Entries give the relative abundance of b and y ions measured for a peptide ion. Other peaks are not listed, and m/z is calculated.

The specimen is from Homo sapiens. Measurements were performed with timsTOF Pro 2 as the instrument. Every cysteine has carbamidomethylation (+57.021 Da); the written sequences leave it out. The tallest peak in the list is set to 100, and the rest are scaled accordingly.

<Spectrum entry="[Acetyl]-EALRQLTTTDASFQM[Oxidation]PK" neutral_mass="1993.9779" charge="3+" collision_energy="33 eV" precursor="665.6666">
<x>377.216 391.201 512.283 621.787 665.336 666.328 753.360 753.425 820.409 876.417 876.951 924.943 1242.567</x>
<y>54 76 63 22 58 43 50 20 23 100 14 52 44</y>
<ion>"b6 2+" "y3" "b4" "y11 2+" "b12 2+" "y5" "y6" "b6" "y14 2+" "b15 2+" "y15 2+" "b16 2+" "y11"</ion>
</Spectrum>

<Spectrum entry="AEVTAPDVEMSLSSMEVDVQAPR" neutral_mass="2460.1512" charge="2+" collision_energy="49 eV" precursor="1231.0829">
<x>272.172 343.209 471.267 472.240 570.336 684.320 685.363 784.431 913.474 1044.514 1218.578 1330.620 1331.662</x>
<y>81 78 46 81 41 17 93 100 61 85 58 69 44</y>
<ion>"y2" "y3" "y4" "b5" "y5" "b7" "y6" "y7" "y8" "y9" "y11" "b13" "y12"</ion>
</Spectrum>

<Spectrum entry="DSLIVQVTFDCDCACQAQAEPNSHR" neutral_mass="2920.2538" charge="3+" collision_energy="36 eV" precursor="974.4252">
<x>316.150 429.234 528.303 610.306 649.289 656.361 684.807 739.348 755.430 810.385 959.865 1009.481 1033.399 1083.923 1133.457 1197.486 1247.021 1278.604 1303.563</x>
<y>88 71 29 74 64 43 100 14 14 46 86 67 82 91 49 64 83 34 53</y>
<ion>"b3" "b4" "b5" "y5" "y11 2+" "b6" "y12 2+" "y6" "b7" "y7" "y16 2+" "y9" "y17 2+" "y18 2+" "y19 2+" "y20 2+" "y21 2+" "b11" "y22 2+"</ion>
</Spectrum>

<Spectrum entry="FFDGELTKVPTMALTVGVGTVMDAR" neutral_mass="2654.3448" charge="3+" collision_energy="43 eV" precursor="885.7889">
<x>246.156 295.144 361.183 410.171 467.193 492.223 502.763 519.269 591.292 596.235 609.829 692.340 709.319 719.358 749.361 809.918 810.367 826.424 848.429 904.469 905.451 938.462 1004.519 1037.530 1105.567 1181.111 1218.651 1254.646 1289.688 1437.708 1550.792 1651.840</x>
<y>17 9 8 27 43 50 16 43 49 19 19 21 39 67 76 41 8 34 50 9 100 19 57 64 48 61 8 30 9 8 36 26</y>
<ion>"y2" "b2" "y3" "b3" "b4" "y4" "y10 2+" "b9 2+" "y5" "b5" "y12 2+" "y6" "b6" "b13 2+" "y7" "y16 2+" "b7" "b15 2+" "y8" "b17 2+" "y9" "b8" "y10" "b9" "y11" "y23 2+" "y12" "y24 2+" "y13" "b13" "b14" "b15"</ion>
</Spectrum>

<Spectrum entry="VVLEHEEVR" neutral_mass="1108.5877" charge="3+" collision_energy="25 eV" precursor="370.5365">
<x>335.169 403.230 505.767 532.273 669.331 707.372 798.374</x>
<y>57 15 43 51 100 30 59</y>
<ion>"y5 2+" "y3" "y8 2+" "y4" "y5" "b6" "y6"</ion>
</Spectrum>

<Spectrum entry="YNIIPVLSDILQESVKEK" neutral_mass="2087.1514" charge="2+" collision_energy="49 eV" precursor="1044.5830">
<x>278.114 391.198 504.282 590.351 601.334 719.393 847.452 960.536 1073.620 1275.679 1487.832 1584.884 1585.847 1697.968</x>
<y>52 100 29 11 15 16 6 14 17 12 22 24 39 23</y>
<ion>"b2" "b3" "b4" "y5" "b5" "y6" "y7" "y8" "y9" "y11" "y13" "y14" "b14" "y15"</ion>
</Spectrum>

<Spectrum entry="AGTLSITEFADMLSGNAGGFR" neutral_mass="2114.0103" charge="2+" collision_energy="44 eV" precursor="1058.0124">
<x>322.187 379.209 430.230 436.230 507.267 543.314 621.310 644.361 678.332 765.364 773.404 878.448 920.472 991.509 1009.488 1106.536 1124.515 1195.552 1237.577 1342.621 1350.661 1437.693 1471.663 1572.711 1608.757 1685.795</x>
<y>11 100 28 29 56 55 6 15 41 41 25 19 16 6 24 14 29 45 12 23 21 15 27 33 6 13</y>
<ion>"y2" "y3" "b5" "y4" "y5" "b6" "y6" "b7" "y7" "y8" "b8" "y9" "b9" "b10" "y10" "b11" "y11" "y12" "b12" "y13" "b13" "b14" "y14" "y15" "b16" "y16"</ion>
</Spectrum>

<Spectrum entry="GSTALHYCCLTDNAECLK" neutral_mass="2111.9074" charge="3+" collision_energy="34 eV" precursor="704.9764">
<x>420.228 549.270 567.289 620.307 632.776 730.352 734.350 849.377 890.383 934.410 950.425 1223.539</x>
<y>48 72 41 41 12 46 100 60 33 27 46 13</y>
<ion>"y3" "y4" "b6" "y5" "b11 2+" "b7" "y6" "y7" "b8" "y15 2+" "y8" "y10"</ion>
</Spectrum>

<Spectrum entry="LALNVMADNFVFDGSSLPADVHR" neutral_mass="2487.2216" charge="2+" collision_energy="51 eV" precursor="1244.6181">
<x>298.213 312.178 411.246 412.255 511.324 526.273 694.363 942.471 1038.533 1153.560 1300.628 1660.808</x>
<y>22 44 70 43 19 39 19 100 85 19 19 44</y>
<ion>"b3" "y2" "y3" "b4" "b5" "y4" "y6" "b9" "y10" "y11" "y12" "y15"</ion>
</Spectrum>

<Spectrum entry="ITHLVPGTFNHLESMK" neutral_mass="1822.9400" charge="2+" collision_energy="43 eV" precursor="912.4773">
<x>352.198 465.282 494.228 564.350 1163.551 1260.604 1359.673 1472.757</x>
<y>53 92 49 100 13 13 71 14</y>
<ion>"b3" "b4" "y4" "b5" "y10" "y11" "y12" "y13"</ion>
</Spectrum>

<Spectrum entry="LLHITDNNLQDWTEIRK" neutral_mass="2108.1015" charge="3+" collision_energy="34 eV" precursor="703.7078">
<x>303.214 323.698 364.234 416.298 416.737 461.243 474.251 477.318 517.785 538.280 545.341 578.366 594.822 646.388 651.844 693.393 807.436 816.902 832.468 873.444 921.479 941.974 947.495 1034.563 1075.553 1162.621 1188.637 1277.648 1564.775</x>
<y>62 80 25 14 100 46 27 71 67 61 35 36 78 13 79 27 71 65 59 12 13 78 79 27 53 13 35 12 13</y>
<ion>"y2" "y5 2+" "b3" "y3" "y6 2+" "b8 2+" "y7 2+" "b4" "b9 2+" "y8 2+" "y4" "b5" "y9 2+" "y5" "y10 2+" "b6" "b7" "y13 2+" "y6" "y14 2+" "b8" "y15 2+" "y7" "b9" "y8" "b10" "y9" "b11" "b13"</ion>
</Spectrum>

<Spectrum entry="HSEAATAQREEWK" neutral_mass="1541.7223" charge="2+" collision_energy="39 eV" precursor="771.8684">
<x>225.098 333.192 354.141 425.178 462.235 496.215 591.277 597.263 668.300 747.378 796.358 875.437 946.474 1047.522 1118.559 1189.596 1210.545 1318.639 1405.671</x>
<y>100 41 47 9 45 56 32 29 52 26 11 72 43 34 42 44 28 54 31</y>
<ion>"b2" "y2" "b3" "b4" "y3" "b5" "y4" "b6" "b7" "y5" "b8" "y6" "y7" "y8" "y9" "y10" "b11" "y11" "y12"</ion>
</Spectrum>

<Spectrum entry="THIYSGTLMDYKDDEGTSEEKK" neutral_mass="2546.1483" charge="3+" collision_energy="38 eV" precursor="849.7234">
<x>239.114 352.198 404.250 454.222 569.249 602.293 633.296 714.828 760.362 873.446 944.928 1016.954 1098.486 1119.514 1137.491 1155.028 1674.716</x>
<y>14 100 15 50 49 93 14 64 67 56 50 53 15 46 65 61 15</y>
<ion>"b2" "b3" "y3" "y8 2+" "y10 2+" "b5" "y11 2+" "y12 2+" "b7" "b8" "y16 2+" "y18 2+" "y19 2+" "b10" "y10" "y20 2+" "y14"</ion>
</Spectrum>

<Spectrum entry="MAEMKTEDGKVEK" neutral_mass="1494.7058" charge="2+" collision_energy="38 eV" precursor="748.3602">
<x>332.127 375.224 560.340 591.263 675.367 692.311 804.410 905.457 936.380 993.402 1033.552</x>
<y>93 31 54 13 28 42 35 39 16 100 14</y>
<ion>"b3" "y3" "y5" "b5" "y6" "b6" "y7" "y8" "b8" "b9" "y9"</ion>
</Spectrum>